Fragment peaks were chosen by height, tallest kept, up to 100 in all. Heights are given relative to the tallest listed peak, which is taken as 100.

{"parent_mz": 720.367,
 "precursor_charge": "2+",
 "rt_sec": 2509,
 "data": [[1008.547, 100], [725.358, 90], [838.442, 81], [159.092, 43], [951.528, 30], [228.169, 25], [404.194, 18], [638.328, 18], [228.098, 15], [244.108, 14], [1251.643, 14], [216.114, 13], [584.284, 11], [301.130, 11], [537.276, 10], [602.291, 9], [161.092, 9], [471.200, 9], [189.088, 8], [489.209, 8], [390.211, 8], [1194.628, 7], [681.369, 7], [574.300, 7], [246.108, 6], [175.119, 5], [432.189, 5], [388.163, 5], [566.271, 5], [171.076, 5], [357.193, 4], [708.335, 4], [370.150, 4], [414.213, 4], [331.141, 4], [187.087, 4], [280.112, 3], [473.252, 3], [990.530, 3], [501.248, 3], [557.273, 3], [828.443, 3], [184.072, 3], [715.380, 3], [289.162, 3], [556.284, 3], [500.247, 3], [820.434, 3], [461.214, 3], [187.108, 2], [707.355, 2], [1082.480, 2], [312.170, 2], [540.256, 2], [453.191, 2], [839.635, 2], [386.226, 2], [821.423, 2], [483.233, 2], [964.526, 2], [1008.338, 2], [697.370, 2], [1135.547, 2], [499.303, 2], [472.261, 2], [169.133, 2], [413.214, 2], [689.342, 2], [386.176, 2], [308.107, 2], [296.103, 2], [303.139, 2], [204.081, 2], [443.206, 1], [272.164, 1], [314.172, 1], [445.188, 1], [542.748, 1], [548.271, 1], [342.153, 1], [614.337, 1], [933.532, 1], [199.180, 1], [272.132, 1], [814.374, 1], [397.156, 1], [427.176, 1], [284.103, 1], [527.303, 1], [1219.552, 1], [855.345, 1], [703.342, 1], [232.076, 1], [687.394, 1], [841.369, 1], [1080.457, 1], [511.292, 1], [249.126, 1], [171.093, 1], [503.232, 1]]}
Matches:
1) TSGWGLISTFTNR (0.99)
Modifications: none; Molecular formula: C64H98N18O20; Matched intensity: 81%; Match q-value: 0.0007; Species: Equus caballus; Neutral mass: 1438.719 Da; Termini: one end was not made by the enzyme
Fragment matches: [(1008.547, "y9"), (725.358, "y6"), (838.442, "y7"), (159.092, "immonium W"), (951.528, "y8"), (404.194, "a4"), (638.328, "y5"), (228.098, "b3-H2O"), (244.108, "internal-GW"), (1251.643, "y11"), (216.114, "internal-GW-CO"), (584.284, "b6-H2O"), (301.130, "internal-GWG"), (537.276, "y4"), (602.291, "b6"), (161.092, "a2"), (471.200, "b5-H2O"), (189.088, "b2"), (489.209, "b5"), (390.211, "y3"), (1194.628, "y10"), (574.300, "a6"), (246.108, "b3"), (175.119, "y1"), (432.189, "b4"), (388.163, "internal-SGWG"), (171.076, "b2-H2O"), (357.193, "internal-WGL"), (708.335, "y6-NH3"), (414.213, "internal-GWGL"), (331.141, "internal-SGW"), (990.530, "y9-H2O"), (715.380, "b7"), (289.162, "y2"), (820.434, "y7-H2O"), (461.214, "a5"), (707.355, "y6-H2O"), (821.423, "y7-NH3"), (697.370, "b7-H2O"), (272.132, "y2-NH3"), (249.126, "internal-TF")]

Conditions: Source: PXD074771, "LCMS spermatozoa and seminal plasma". The specimen is from Equus caballus. Conditions of this sample: material: spermatozoa (semen pellet). For digestion, trypsin was used. Acquisition: HCD on Q Exactive HF.